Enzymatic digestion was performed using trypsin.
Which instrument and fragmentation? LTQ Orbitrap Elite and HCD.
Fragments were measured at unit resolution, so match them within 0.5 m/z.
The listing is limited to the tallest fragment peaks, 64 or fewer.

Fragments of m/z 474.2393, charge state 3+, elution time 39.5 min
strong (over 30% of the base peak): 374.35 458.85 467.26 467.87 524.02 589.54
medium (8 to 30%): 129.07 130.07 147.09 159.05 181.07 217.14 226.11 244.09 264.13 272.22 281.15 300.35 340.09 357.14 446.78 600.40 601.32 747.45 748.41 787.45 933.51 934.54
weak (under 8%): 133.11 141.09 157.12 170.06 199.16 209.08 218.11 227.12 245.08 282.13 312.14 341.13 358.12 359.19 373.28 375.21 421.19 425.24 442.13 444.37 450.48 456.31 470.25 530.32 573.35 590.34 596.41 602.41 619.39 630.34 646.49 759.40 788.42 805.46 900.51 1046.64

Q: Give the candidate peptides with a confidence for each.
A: ENMLWFRAPEK
Posterior probability: 0.99

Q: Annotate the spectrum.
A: y1-H2O 129.07; y1-NH3 130.07; y1 147.09; Imm-W 159.05; b2-H2O 226.11; b2 244.09; b3-H2O 357.14; y3 373.28; y6++ 374.35; y4 444.37; y7++ 467.26; b4-H2O 470.25; y8++ 524.02; b9++ 573.35; y9++ 589.54; y5 600.40; y10++ 646.49; y6 747.45; y6 isotope 748.41; y7 933.51; y7 isotope 934.54; y8 1046.64

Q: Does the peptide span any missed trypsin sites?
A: It contains 1, located after R7.